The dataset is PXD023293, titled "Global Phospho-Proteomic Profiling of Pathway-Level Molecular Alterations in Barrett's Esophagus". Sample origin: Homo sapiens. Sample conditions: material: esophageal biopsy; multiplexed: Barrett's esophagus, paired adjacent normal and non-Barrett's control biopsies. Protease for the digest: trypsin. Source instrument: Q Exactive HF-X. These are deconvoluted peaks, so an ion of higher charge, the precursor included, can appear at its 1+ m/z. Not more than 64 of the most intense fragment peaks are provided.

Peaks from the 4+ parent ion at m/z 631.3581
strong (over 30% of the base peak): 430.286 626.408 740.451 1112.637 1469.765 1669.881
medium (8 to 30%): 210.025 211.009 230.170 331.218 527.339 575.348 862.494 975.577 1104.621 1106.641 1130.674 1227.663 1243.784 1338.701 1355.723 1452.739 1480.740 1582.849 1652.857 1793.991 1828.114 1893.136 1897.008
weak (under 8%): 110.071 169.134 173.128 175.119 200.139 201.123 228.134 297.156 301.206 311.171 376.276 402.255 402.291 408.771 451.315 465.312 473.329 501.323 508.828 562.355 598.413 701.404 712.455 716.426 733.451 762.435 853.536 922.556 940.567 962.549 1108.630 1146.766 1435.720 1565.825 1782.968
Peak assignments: b2 = 430.286, y7 = 1112.637, b5 = 740.451, y10 = 1469.765, b4 = 626.408, y12 = 1669.881, y11 = 1582.849, b3 = 527.339, tag ion = 230.170, y8 = 1227.663, y10-NH3 = 1452.739, y9 = 1355.723, b1 = 331.218, y12-NH3 = 1652.857, y6 = 975.577, y9-NH3 = 1338.701, y5 = 862.494, y14 = 1897.008, y4 = 733.451, y1 = 175.119, int(PVN) = 311.171, y13 = 1782.968, imm. H = 110.071, b7-H2O = 922.556, a2 = 402.291, a4 = 598.413, int(NL-CO) = 200.139, y11-NH3 = 1565.825, int(LS-CO) = 173.128, a5 = 712.455, b6 = 853.536, int(NL) = 228.134, y3-H2O^2 = 301.206, b7 = 940.567, int(LS) = 201.123, y4-NH3 = 716.426
ID: [TMT6plex]-TVPVNLSLNQDHLENSK[TMT6plex]R (99%)
Modifications: a TMT 6/10/11-plex tag on the N-terminus and a TMT 6/10/11-plex tag on K17
Molecular formula: C103[13C]8H186N30[15N]2O34
Monoisotopic mass: 2521.4018 Da
Share of listed intensity explained: 74%
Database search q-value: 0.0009